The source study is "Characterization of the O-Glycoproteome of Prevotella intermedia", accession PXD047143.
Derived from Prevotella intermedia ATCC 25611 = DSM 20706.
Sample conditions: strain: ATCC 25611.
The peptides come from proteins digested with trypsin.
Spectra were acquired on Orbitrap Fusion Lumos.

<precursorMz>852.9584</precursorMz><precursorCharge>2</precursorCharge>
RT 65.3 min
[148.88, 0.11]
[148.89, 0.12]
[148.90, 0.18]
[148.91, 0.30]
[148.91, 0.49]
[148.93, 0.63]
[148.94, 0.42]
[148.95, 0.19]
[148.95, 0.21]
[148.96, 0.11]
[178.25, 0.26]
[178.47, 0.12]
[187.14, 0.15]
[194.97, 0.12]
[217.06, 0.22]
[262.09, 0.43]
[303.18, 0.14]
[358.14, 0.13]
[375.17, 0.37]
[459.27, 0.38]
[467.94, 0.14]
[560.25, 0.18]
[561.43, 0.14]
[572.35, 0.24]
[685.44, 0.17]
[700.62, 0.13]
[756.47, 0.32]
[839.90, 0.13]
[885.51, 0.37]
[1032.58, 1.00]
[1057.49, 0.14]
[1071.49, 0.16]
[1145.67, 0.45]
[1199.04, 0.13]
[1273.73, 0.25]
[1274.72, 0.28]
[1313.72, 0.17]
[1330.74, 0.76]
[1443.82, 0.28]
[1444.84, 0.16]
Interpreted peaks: 303.18 y_3, 459.27 y_5, 572.35 y_6, 685.44 y_7, 756.47 y_8, 885.51 y_9, 1032.58 y_10, 1145.67 y_11, 1273.73 y_12, 1330.74 y_13, 1443.82 y_14, 262.09 b_2, 375.17 b_3, 560.25 b_5, 1313.72 y_13-NH3, 358.14 b_3-NH3, 1274.72 y_12 isotope
Leading candidate: M[Oxidation]NLGQIFEAILGVAGR
Confidence: near certain, 99%
PTMs: oxidation on M1
Chemical formula: C75H125N21O22S
Precursor error: -0.4 ppm
Matched intensity: 55%
Bonds covered: 11 of 15
Source protein: DNA-directed RNA polymerase (rpoB, Q1L7H9)
Protein positions: 9-24
Precursor neutral mass: 1703.902 Da
Order not fixed by the main ion series: M1-N2, G12-V13, A14-R16